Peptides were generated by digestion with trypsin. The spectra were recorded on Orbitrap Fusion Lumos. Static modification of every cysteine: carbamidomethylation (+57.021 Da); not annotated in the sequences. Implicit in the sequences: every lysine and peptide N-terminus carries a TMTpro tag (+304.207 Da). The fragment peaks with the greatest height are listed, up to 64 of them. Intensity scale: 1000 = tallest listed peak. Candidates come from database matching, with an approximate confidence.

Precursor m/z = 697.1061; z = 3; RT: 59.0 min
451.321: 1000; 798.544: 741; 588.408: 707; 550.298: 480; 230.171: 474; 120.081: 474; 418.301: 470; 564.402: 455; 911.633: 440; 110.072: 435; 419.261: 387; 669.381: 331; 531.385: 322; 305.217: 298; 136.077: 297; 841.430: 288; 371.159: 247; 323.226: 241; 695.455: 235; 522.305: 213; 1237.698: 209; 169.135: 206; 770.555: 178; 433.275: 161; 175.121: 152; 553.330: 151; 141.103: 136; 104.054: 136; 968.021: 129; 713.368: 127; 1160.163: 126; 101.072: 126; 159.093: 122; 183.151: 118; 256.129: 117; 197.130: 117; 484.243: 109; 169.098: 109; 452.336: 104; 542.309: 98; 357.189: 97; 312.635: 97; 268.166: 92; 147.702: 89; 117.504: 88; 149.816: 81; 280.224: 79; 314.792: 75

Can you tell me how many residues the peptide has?
The peptide has 14 residues.

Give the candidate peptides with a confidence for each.
LLGPLLPASDLMLK
Reliability: confident, 99%

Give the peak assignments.
451.321 -> y1, 564.402 -> y2, 695.455 -> y3, 418.301 -> b1, 531.385 -> b2, 588.408 -> b3, 798.544 -> b5, 911.633 -> b6, 770.555 -> a5, 256.129 -> internal-PAS, 268.166 -> internal-LGP, 371.159 -> internal-PASD, 484.243 -> internal-PASDL, 104.054 -> immonium M, 305.217 -> tag ion

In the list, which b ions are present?
b1, b2, b3, b5 and b6.

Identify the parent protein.
Glucocorticoid-induced transcript 1 protein (Glcci1, Q8K3I9), residues 455 to 468.

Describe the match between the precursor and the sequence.
m/z calculated: 697.1032. Resulting error: +4.2 ppm.